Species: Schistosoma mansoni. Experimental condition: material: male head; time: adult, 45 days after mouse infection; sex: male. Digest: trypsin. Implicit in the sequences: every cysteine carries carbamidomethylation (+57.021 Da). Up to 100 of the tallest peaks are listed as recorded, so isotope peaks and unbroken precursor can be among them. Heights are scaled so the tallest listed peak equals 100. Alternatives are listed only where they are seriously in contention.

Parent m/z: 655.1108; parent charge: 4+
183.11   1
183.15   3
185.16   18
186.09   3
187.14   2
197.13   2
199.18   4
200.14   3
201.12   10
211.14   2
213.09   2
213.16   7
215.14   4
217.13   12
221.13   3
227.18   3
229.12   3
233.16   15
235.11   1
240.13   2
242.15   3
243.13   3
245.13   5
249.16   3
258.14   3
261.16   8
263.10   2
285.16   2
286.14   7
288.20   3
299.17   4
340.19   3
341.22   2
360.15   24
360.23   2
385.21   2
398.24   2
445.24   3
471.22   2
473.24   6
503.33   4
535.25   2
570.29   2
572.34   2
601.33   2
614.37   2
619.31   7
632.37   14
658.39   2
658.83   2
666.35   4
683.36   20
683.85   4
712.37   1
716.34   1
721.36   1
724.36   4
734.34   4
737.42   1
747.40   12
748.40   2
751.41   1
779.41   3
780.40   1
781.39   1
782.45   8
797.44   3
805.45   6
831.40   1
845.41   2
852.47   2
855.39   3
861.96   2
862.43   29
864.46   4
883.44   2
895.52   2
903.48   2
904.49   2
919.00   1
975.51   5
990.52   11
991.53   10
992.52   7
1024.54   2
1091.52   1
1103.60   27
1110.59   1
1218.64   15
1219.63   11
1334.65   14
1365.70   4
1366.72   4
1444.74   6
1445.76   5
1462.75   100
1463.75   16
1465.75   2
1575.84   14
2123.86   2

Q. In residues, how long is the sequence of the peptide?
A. Number of residues: 23.

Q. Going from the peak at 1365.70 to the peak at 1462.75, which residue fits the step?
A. Observed difference: 97.05. Matching residue: proline (P). Residue mass: 97.05.

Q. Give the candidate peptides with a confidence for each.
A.
1. VIGDLGQVLFLPFDLKDDESLRK - very strong, 99%

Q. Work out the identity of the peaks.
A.
y4 503.33
y5 632.37
y6 747.40
y7 862.43
y8 990.52
y9 1103.60
y10 1218.64
y11 1365.70
y12 1462.75
y13 1575.84
y14 2+ 861.96
b2 213.16
b4 385.21
b7 683.36
b8 782.45
b9 895.52
y3-NH3 2+ 200.14
y5-H2O 614.37
y7-NH3 845.41
y12-H2O 1444.74
y13-H2O 2+ 779.41
b7-NH3 666.35
a2 185.16
int SL-H2O 183.11
int LP-CO 183.15
int GQ 186.09
int SL 201.12
int LP 211.14
int PF-CO 217.13
int DL 229.12
int LF-CO 233.16
int FD-CO 235.11
int PF 245.13
int LF 261.16
int FD 263.10
int GQV 285.16
int IGD 286.14
int LGQ 299.17
int QVL 341.22
int PFD 360.15
int VLF 360.23
int LGQV 398.24
int LPFD 473.24
int PFDLK 601.33
y6 13C 748.40
y12-H2O 13C 1445.76
y12 13C 1463.75

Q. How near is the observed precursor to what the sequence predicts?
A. theoretical_mz=655.1114; error=-0.8 ppm.